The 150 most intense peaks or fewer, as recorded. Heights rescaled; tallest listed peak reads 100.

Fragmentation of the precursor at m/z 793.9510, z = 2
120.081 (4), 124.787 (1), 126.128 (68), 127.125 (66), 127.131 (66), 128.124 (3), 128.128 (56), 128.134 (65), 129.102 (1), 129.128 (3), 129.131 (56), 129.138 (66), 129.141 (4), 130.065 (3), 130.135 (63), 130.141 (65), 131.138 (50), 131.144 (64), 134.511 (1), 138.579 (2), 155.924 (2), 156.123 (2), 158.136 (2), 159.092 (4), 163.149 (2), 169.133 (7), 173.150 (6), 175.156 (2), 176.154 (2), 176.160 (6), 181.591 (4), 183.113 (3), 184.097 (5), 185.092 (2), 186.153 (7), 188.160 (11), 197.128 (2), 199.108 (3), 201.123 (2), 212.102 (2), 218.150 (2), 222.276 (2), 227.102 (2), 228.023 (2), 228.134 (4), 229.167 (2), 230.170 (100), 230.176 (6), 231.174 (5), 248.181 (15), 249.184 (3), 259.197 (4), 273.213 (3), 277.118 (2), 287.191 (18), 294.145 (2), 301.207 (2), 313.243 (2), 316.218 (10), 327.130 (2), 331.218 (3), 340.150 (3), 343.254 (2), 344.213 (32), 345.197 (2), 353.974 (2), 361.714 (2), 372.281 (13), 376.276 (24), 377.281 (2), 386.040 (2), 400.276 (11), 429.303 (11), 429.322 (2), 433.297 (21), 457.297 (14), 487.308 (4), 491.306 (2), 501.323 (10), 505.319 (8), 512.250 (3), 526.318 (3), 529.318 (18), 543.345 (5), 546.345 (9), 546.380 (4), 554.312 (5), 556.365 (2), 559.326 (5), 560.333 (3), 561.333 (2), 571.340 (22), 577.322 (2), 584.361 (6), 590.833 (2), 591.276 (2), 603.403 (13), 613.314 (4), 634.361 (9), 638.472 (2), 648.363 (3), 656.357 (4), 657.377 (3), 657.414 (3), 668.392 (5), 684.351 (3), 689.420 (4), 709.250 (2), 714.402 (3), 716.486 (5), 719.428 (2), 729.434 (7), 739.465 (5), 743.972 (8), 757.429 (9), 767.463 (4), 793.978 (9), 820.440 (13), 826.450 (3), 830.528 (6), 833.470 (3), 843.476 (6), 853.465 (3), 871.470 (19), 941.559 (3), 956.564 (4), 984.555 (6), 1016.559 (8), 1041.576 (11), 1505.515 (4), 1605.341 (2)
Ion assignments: 376.28 [y(1)]; 505.32 [y(2)]; 634.36 [y(3)]; 820.44 [y(4)]; 1016.56 [y(6)]; 344.21 [b(1)]; 457.30 [b(2)]; 571.34 [b(3)]; 668.39 [b(4)]; 767.46 [b(5)]; 487.31 [y(2)-H2O]; 554.31 [b(3)-NH3]; 316.22 [a(1)]; 429.30 [a(2)]; 543.35 [a(3)]; 739.47 [a(5)]; 512.25 [internal-PVWE]; 159.09 [imm. W]; 230.17 [cleaved tag]; 126.13 [reporter]; 127.13 [reporter]; 127.13 [reporter]; 128.12 [reporter]; 128.13 [reporter]; 128.13 [reporter]; 129.13 [reporter]; 129.13 [reporter]; 129.14 [reporter]; 129.14 [reporter]; 130.14 [reporter]; 130.14 [reporter]; 131.14 [reporter]; 131.14 [reporter]; 231.17 [cleaved tag isotope]; 377.28 [y(1) isotope]
Candidate: [TMT6plex]-NLNPVWEEK[TMT6plex] (prob. 99%)
PTMs: a TMT 6/10/11-plex tag on the N-terminus and a TMT 6/10/11-plex tag on K9
Formula: C67[13C]8H117N15[15N]2O20
Calculated monoisotopic mass: 1585.8870 Da
Precursor error: +0.3 ppm
Bond coverage: 8 of 8
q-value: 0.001
Residues whose order the peaks leave open: none

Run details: Species: Rattus norvegicus. Sample conditions: material: whole brain. Digestion protease: trypsin. Instrument and fragmentation method: Orbitrap Fusion, HCD.